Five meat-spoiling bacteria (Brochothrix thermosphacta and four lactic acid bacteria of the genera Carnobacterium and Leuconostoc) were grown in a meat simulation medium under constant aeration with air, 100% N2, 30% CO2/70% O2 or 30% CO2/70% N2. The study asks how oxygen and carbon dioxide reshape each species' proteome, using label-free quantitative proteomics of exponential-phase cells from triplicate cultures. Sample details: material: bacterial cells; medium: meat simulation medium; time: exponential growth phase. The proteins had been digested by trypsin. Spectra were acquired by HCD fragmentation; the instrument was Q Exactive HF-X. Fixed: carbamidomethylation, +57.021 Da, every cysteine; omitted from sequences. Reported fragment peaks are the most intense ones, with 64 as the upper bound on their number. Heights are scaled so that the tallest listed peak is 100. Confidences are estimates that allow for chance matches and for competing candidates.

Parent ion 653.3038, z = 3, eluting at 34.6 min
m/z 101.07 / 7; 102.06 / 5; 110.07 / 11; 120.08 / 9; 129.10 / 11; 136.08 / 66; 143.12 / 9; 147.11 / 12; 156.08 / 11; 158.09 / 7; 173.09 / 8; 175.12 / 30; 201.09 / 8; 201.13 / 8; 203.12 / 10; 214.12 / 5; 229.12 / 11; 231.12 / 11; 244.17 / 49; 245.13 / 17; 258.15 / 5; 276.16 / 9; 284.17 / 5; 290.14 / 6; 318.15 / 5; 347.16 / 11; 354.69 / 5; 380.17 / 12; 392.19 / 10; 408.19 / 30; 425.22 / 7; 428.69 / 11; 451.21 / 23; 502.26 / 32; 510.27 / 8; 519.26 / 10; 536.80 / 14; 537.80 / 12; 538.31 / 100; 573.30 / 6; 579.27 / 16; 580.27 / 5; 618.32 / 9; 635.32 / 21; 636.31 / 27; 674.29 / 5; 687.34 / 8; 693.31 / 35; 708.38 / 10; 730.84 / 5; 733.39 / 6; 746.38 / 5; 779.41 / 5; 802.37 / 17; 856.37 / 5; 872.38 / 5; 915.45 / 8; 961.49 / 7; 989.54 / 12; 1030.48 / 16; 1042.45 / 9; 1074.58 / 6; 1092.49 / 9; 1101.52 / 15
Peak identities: 156.08 -> y(1) +H, 284.17 -> y(2) +K, 872.38 -> y(7), 110.07 -> Imm-H, 120.08 -> Imm-F
Putative IDs:
1) LTFHGICQECQENGKH, toss-up, 60%
Measured neutral mass: 1956.890 Da